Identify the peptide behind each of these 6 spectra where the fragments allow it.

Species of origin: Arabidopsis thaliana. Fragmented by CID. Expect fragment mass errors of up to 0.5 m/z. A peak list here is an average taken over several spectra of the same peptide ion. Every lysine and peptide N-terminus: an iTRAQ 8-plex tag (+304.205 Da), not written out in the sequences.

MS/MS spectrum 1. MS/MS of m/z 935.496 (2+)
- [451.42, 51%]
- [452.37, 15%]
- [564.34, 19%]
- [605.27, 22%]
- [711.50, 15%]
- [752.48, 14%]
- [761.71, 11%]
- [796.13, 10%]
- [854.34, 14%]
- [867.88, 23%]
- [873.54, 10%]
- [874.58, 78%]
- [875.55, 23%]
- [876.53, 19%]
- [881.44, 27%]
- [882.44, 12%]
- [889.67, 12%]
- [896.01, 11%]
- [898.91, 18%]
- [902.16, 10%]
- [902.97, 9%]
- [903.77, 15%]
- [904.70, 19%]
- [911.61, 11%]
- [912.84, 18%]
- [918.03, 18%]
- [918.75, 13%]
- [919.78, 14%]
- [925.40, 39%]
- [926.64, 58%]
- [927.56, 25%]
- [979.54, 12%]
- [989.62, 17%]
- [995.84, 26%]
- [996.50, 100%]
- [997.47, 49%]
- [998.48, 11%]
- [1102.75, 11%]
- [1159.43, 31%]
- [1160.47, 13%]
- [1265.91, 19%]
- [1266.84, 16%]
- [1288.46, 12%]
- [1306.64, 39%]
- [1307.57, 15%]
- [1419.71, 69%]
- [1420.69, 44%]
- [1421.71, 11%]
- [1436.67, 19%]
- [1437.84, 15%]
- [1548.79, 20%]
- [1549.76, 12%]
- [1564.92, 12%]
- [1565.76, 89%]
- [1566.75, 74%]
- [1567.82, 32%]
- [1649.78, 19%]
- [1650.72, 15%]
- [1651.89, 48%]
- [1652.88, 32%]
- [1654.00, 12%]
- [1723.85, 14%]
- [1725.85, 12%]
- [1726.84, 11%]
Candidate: GNEFEDYFLK
Match confidence: secure
PTMs: only the fixed ones
Molecular formula: C73[13C]14H128N18[15N]2O25
Peak assignments: 451.42 = y_1, 452.37 = y_1 isotope, 564.34 = y_2, 605.27 = b_3, 711.50 = y_3, 752.48 = b_4, 874.58 = y_4, 875.55 = y_4 isotope, 881.44 = b_5, 882.44 = b_5 isotope, 926.64 = p-H2O++, 979.54 = b_6-NH3, 989.62 = y_5, 996.50 = b_6, 997.47 = b_6 isotope, 1159.43 = b_7, 1160.47 = b_7 isotope, 1306.64 = b_8, 1307.57 = b_8 isotope, 1419.71 = b_9, 1420.69 = b_9 isotope

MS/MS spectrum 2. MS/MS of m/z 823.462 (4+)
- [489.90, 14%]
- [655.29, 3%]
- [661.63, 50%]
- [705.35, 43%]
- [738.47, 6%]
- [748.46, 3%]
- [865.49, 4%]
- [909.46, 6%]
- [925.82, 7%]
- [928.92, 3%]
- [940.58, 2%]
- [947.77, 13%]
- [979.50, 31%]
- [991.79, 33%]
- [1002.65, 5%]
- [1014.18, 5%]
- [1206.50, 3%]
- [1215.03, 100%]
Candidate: VPFLDKEFLNVAMSIDPEWK
Match confidence: uncertain
Could also be: VPFLDKEFINVAMSIDPEWK, outside chance
The I/L forms fit the peaks equally well.
Peak assignments under the best match: 489.90 = y_5++, 748.46 = y_3-H2O, 991.79 = b_12++, 1215.03 = b_16++

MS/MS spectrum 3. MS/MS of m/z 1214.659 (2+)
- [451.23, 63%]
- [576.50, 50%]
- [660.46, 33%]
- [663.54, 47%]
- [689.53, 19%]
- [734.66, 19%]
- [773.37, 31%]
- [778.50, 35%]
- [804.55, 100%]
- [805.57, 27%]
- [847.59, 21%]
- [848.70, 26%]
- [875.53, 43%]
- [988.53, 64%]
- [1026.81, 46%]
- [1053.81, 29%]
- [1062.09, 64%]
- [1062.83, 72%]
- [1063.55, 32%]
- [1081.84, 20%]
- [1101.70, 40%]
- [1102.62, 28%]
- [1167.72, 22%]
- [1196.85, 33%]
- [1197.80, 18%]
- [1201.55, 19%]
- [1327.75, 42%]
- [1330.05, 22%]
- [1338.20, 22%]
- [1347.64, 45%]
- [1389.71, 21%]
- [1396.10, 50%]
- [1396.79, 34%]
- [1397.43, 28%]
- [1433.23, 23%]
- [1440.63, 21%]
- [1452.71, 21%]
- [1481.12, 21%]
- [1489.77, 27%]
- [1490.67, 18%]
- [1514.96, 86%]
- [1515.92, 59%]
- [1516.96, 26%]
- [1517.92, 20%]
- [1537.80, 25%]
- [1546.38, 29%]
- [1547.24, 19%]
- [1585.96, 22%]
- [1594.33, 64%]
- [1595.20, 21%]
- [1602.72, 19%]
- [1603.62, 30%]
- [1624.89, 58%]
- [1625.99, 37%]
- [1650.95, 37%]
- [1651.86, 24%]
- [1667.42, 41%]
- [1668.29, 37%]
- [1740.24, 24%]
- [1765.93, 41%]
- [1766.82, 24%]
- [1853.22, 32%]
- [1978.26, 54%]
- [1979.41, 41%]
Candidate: GVDLDALLDMSTDDLVK
Match confidence: secure
PTMs: only the fixed ones
Molecular formula: C91[13C]14H178N24[15N]2O36S
Peak assignments: 451.23 = y_1, 576.50 = b_3, 663.54 = y_3, 689.53 = b_4, 778.50 = y_4, 804.55 = b_5, 805.57 = b_5 isotope, 847.59 = a_6, 875.53 = b_6, 988.53 = b_7, 1081.84 = y_7, 1101.70 = b_8, 1102.62 = b_8 isotope, 1327.75 = y_9, 1347.64 = b_10, 1440.63 = y_10, 1624.89 = y_12, 1625.99 = y_12 isotope, 1650.95 = b_13, 1651.86 = b_13 isotope, 1740.24 = y_13, 1765.93 = b_14, 1766.82 = b_14 isotope, 1853.22 = y_14, 1978.26 = b_16, 1979.41 = b_16 isotope

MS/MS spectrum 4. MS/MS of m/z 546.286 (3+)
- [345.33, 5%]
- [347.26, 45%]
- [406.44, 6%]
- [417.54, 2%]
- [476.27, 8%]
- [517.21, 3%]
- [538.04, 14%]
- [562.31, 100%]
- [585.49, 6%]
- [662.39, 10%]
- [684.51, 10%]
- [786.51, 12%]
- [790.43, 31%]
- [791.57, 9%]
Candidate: SPVTSAEVSQDGR
Match confidence: probable
PTMs: only the fixed ones
Molecular formula: C60[13C]7H113N20[15N]O26
Peak assignments: 345.33 = b_4++, 347.26 = y_3, 538.04 = b_8++, 562.31 = y_5, 790.43 = y_7, 791.57 = y_7 isotope

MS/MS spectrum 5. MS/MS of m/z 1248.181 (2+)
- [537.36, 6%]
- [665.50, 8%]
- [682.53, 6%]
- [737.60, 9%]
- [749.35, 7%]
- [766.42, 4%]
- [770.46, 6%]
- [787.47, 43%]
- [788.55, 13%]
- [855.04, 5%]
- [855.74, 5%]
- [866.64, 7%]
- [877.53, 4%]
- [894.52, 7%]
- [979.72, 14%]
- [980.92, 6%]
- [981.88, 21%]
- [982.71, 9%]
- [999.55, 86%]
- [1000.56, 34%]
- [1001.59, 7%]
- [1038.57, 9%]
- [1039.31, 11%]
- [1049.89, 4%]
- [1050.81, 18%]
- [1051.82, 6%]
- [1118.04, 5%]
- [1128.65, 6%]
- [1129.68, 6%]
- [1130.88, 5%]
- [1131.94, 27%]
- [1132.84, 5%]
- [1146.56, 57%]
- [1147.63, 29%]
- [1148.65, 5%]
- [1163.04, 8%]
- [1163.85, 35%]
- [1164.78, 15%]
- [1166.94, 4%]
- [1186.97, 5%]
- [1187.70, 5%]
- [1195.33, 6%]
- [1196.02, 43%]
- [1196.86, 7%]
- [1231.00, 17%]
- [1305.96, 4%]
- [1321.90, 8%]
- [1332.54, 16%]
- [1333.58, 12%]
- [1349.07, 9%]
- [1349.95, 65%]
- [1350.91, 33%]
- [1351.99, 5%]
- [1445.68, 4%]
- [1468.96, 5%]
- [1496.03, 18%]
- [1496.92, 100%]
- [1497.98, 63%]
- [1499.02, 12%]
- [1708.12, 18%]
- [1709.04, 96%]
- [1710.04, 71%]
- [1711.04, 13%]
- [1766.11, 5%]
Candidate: KEIALWFPDGPVNWQS
Match confidence: secure
PTMs: only the fixed ones
Molecular formula: C104[13C]14H175N27[15N]2O30
Peak assignments: 737.60 = b_1, 770.46 = y_7-NH3, 787.47 = y_7, 788.55 = y_7 isotope, 855.04 = b_9++, 866.64 = b_2, 979.72 = b_3, 981.88 = b_12++, 999.55 = y_9, 1000.56 = y_9 isotope, 1038.57 = b_13++, 1050.81 = b_4, 1051.82 = b_4 isotope, 1128.65 = y_10-H2O, 1129.68 = y_10-NH3, 1130.88 = y_10-NH3 isotope, 1131.94 = b_14++, 1146.56 = y_10, 1147.63 = y_10 isotope, 1163.85 = b_5, 1164.78 = b_5 isotope, 1196.02 = b_15++, 1321.90 = a_6, 1332.54 = y_11, 1333.58 = y_11 isotope, 1349.95 = b_6, 1350.91 = b_6 isotope, 1445.68 = y_12, 1468.96 = a_7, 1496.92 = b_7, 1497.98 = b_7 isotope, 1709.04 = b_9, 1710.04 = b_9 isotope, 1766.11 = b_10

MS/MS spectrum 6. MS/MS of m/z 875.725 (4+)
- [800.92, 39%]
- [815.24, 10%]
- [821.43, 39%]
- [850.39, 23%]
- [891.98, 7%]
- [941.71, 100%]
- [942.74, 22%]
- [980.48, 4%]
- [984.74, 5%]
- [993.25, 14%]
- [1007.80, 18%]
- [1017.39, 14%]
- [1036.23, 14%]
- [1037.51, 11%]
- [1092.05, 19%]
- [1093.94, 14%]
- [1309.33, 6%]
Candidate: DQM[Oxidation]IDTYLNTLATVLGSMEEAKK
Match confidence: uncertain
Peak assignments: 800.92 = y_9++, 815.24 = b_11++, 850.39 = b_12++, 941.71 = b_14-H2O++, 993.25 = y_13++, 1092.05 = y_15-H2O++ or y_15-NH3++, 1309.33 = b_21++